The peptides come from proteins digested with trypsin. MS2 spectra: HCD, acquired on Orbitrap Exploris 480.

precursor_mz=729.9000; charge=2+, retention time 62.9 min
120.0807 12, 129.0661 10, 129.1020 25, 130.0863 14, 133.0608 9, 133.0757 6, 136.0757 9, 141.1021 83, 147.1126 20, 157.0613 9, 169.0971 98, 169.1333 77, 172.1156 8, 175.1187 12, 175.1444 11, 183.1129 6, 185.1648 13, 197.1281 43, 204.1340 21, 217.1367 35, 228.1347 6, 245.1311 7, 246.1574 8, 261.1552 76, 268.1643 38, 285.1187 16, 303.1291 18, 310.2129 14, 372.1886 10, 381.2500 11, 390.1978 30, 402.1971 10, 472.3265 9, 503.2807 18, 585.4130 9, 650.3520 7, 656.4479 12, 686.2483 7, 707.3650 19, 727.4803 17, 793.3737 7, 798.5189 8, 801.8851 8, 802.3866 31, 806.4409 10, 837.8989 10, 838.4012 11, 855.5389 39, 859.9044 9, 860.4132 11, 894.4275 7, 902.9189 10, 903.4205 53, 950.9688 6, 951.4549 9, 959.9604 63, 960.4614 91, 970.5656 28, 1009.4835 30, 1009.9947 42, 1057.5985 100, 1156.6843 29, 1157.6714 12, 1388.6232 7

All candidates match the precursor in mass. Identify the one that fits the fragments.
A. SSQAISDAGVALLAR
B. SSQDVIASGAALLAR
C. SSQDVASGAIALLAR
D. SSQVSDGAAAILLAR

SSQVSDGAAAILLAR, choice D. Count the b and y ions that match: 5 for A, 5 for B, 7 for C and 12 for D.

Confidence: 0.99
Marked peaks:
157.0613 b2-18
175.1187 y1
246.1574 y2
285.1187 b3-18
303.1291 b3
402.1971 b4
472.3265 y4
585.4130 y5
656.4479 y6
727.4803 y7
798.5189 y8
855.5389 y9
970.5656 y10
1057.5985 y11